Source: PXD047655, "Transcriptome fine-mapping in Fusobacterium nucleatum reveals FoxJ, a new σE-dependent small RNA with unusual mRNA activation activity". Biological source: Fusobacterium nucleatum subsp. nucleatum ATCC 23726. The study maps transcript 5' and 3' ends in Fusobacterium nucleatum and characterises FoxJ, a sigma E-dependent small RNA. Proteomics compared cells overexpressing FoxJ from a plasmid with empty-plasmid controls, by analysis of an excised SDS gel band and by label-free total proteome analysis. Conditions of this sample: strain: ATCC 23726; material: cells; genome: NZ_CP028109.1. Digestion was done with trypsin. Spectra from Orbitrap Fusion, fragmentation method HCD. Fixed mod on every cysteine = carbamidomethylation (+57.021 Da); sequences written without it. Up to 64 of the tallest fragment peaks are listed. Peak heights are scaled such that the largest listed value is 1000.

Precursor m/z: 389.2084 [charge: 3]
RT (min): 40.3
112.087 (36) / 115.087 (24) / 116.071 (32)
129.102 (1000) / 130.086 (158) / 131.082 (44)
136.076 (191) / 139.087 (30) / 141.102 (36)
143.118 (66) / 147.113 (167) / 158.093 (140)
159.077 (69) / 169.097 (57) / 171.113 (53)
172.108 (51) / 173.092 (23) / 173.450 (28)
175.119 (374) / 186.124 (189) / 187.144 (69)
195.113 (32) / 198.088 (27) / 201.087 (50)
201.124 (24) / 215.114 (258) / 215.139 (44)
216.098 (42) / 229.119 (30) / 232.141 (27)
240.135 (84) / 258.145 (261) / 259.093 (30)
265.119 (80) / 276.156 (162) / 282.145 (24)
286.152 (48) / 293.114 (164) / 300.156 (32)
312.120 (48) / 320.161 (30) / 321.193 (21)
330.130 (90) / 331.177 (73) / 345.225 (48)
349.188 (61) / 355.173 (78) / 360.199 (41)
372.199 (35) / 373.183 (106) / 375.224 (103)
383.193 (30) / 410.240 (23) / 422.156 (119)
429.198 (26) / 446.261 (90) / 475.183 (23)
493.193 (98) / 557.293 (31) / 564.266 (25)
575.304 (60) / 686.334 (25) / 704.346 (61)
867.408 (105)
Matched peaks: {"y1": 147.113, "y2": 276.156, "y3": 375.224, "y4": 446.261, "y5": 575.304, "y6": 704.346, "y7": 867.408, "b2": 171.113, "y1-H2O": 129.102, "y1-NH3": 130.086, "y2-H2O": 258.145, "y5-H2O": 557.293, "y6-H2O": 686.334, "b3-H2O^2": 141.102, "a2": 143.118, "int(EAV-H2O)": 282.145, "int(EAV)": 300.156, "int(EEA-H2O)": 312.120, "int(EEA)": 330.130, "int(GKY)": 349.188, "int(YEE)": 422.156, "int(EEAV)": 429.198, "int(YEEA)": 493.193, "Y immonium": 136.076}
Ranked matches: {"LGKYEEAVEK": "90%", "LGKYEEGIEK": "5%"}
The evidence is split between these peptides.
Matched intensity: 54%; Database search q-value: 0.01; Protein: Tetratricopeptide repeat protein (HMPREF0397_0477, D5RB92); Position in protein: 730-739; Taxon: Fusobacterium nucleatum